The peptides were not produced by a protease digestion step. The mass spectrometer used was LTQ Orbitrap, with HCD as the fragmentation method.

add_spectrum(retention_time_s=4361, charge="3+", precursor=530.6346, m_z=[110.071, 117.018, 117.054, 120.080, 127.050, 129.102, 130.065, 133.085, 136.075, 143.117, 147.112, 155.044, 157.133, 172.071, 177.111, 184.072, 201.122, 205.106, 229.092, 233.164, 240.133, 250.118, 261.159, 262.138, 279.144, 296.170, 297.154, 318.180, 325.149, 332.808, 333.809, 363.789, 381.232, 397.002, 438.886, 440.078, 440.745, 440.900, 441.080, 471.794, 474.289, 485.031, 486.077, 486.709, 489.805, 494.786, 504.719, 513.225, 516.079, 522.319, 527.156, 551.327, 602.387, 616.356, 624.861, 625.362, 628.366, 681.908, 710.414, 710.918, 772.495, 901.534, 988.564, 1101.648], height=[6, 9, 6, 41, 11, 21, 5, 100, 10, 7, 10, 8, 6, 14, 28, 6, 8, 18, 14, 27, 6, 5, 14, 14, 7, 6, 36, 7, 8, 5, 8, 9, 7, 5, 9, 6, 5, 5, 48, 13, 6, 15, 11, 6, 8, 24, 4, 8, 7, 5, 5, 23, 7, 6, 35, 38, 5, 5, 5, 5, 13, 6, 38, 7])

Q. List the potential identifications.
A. GNGLFLSEGLKLVDK, very strong, 99%

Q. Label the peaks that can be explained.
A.
120.080: Imm-F
129.102: y1-H2O
147.112: y1
155.044: b2-NH3
172.071: b2
229.092: b3
262.138: y2
318.180: internal GLF
325.149: b4-NH3
474.289: y4
494.786: y9++
551.327: y10++
602.387: y5
624.861: y11++
625.362: y11++ isotope
772.495: y7
901.534: y8
988.564: y9
1101.648: y10

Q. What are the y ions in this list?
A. y1, y2, y4, y5, y7, y8, y9, y10 and y11.

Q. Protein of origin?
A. Alpha-1-antitrypsin (SERPINA1, P01009), residues 139 to 153.

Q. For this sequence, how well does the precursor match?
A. Referenced to the computed m/z of 530.6348, the error is -0.3 ppm.

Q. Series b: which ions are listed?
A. b2 and b3.